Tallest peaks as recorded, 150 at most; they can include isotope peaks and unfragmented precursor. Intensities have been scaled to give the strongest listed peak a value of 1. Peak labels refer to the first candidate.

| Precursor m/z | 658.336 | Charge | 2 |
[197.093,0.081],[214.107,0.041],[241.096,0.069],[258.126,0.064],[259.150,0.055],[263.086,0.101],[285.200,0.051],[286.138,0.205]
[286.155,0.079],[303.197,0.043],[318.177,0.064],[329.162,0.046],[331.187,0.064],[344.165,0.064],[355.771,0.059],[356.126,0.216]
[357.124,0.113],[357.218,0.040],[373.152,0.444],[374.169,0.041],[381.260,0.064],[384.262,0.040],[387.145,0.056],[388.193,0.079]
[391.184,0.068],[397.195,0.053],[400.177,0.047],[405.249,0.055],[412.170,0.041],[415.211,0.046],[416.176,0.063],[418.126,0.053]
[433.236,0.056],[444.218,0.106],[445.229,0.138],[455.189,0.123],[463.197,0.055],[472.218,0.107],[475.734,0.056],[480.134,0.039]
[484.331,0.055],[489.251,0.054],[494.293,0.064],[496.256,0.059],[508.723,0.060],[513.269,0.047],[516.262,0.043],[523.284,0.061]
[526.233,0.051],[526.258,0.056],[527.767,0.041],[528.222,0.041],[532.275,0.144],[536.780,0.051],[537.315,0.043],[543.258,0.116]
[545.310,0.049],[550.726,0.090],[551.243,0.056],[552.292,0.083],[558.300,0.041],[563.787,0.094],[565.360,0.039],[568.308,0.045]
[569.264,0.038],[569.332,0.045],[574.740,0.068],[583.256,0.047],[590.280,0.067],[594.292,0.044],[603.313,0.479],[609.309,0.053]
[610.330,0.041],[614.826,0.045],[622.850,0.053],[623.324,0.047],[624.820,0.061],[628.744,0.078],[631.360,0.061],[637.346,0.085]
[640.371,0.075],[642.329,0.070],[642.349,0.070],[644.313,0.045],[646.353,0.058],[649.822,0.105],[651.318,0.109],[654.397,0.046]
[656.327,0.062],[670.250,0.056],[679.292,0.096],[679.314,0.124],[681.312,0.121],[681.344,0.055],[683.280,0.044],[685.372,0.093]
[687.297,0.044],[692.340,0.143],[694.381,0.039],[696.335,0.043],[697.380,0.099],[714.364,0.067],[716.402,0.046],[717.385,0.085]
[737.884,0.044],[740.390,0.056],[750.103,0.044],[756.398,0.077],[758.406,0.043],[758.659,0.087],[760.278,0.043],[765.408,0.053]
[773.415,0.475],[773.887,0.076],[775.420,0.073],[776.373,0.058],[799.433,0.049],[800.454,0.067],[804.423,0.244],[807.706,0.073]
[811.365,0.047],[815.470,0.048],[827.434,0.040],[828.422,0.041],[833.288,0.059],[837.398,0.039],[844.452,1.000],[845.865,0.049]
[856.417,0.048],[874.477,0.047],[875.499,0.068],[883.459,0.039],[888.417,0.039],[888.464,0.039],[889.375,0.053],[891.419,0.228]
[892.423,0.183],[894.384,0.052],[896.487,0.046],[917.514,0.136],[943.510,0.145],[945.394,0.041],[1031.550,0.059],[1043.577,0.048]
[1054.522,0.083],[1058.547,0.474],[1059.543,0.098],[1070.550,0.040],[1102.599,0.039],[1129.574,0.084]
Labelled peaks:
  844.452 y9
  603.313 y6
  773.415 y8
  1058.547 y11
  373.152 b3
  286.138 int(ADV)
  943.510 y10
  532.275 y5
  543.258 b5
  472.218 b4
  649.822 p-NH3++
  1059.543 y11 M+1
  1129.574 y12
  756.398 y8-NH3
  258.126 b2
  416.176 y4-NH3
  716.402 y7
  827.434 y9-NH3
  883.459 b9
Peptide candidates: {"WADVAGLAVNDGK": 0.99}
Bond coverage: 9 of 12; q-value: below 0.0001; Source protein: Malate synthase G (glcB, Q57BM8); Residues: 192-204; Taxon: Brucella abortus; Observed mass: 1314.657 Da; Order not shown by the fragments: N10-K13

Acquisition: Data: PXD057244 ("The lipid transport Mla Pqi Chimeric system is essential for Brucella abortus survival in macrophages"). The analysed material came from Brucella abortus. Experimental condition: material: cell lysate; extract: Strep-tag affinity pull-down of MpcA (MagStrep XT beads). The enzyme used for digestion was trypsin. MS used: timsTOF Pro.